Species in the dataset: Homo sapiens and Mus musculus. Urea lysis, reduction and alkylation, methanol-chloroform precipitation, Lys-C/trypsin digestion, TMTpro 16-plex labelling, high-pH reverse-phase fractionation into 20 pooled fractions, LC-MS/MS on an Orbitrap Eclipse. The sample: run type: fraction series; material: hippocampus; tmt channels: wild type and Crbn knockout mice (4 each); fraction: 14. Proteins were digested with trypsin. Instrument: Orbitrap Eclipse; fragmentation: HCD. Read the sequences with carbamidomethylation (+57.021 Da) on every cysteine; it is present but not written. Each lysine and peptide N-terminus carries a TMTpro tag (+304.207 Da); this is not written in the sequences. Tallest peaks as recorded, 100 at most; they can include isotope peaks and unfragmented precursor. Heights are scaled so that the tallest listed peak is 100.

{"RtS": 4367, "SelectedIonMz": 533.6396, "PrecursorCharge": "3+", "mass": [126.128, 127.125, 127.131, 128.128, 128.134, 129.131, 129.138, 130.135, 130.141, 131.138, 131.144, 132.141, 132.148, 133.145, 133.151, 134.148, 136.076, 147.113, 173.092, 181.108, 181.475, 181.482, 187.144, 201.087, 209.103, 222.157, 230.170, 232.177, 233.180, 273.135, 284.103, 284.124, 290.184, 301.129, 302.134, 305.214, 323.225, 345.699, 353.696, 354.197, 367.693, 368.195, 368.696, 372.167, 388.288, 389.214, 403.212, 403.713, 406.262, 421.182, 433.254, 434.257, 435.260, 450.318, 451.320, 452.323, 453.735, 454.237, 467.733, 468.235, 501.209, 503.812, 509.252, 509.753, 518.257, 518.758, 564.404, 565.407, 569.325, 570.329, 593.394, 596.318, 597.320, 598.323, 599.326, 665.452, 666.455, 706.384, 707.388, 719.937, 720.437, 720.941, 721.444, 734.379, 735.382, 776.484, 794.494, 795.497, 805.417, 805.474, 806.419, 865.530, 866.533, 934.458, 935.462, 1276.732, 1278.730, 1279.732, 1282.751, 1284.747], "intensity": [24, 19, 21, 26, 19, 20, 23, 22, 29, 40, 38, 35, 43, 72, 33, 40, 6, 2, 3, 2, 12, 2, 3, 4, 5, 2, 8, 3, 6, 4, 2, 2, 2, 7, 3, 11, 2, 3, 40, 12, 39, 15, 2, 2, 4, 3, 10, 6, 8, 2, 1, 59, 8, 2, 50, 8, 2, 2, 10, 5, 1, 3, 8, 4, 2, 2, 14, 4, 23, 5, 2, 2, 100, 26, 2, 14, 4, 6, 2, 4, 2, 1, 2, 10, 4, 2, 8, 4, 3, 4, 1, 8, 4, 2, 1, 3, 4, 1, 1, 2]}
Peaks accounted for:
* 126.128 = reporter ion
* 127.125 = reporter ion
* 127.131 = reporter ion
* 128.128 = reporter ion
* 128.134 = reporter ion
* 129.131 = reporter ion
* 129.138 = reporter ion
* 130.135 = reporter ion
* 130.141 = reporter ion
* 131.138 = reporter ion
* 131.144 = reporter ion
* 132.141 = reporter ion
* 132.148 = reporter ion
* 133.145 = reporter ion
* 133.151 = reporter ion
* 134.148 = reporter ion
* 136.076 = Imm-Y
* 173.092 = int. AE-CO
* 181.108 = int. HA-CO
* 201.087 = int. AE
* 209.103 = int. HA
* 273.135 = int. YH-CO
* 284.124 = int. AET-H2O
* 301.129 = int. YH
* 302.134 = int. AET
* 305.214 = tag ion
* 367.693 = b3 2+
* 368.195 = b3 2+ 13C
* 368.696 = b3 2+ 13C2
* 372.167 = int. YHA
* 403.212 = b4 2+
* 403.713 = b4 2+ 13C
* 406.262 = a1
* 434.257 = b1
* 435.260 = b1 13C
* 451.320 = y1
* 452.323 = y1 13C
* 467.733 = b5 2+
* 468.235 = b5 2+ 13C
* 501.209 = int. YHAE
* 509.252 = b6-H2O 2+
* 509.753 = b6-H2O 2+ 13C
* 518.257 = b6 2+
* 518.758 = b6 2+ 13C
* 564.404 = y2
* 565.407 = y2 13C
* 569.325 = a2
* 570.329 = a2 13C
* 597.320 = b2
* 598.323 = b2 13C
* 599.326 = b2 13C2
* 665.452 = y3
* 666.455 = y3 13C
* 706.384 = a3
* 707.388 = a3 13C
* 734.379 = b3
* 735.382 = b3 13C
* 776.484 = y4-H2O
* 794.494 = y4
* 795.497 = y4 13C
* 805.417 = b4
* 806.419 = b4 13C
* 865.530 = y5
* 866.533 = y5 13C
* 934.458 = b5
* 935.462 = b5 13C
Likeliest peptide: EYHAETIK (prob. 0.99)
Modified residues: only the fixed ones
Molecular formula: C60[13C]14H117N13[15N]4O21
Monoisotopic mass: 1597.8961 Da
Precursor error: +0.5 ppm
Matched intensity: 88%
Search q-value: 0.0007
Order not fixed by the main ion series: none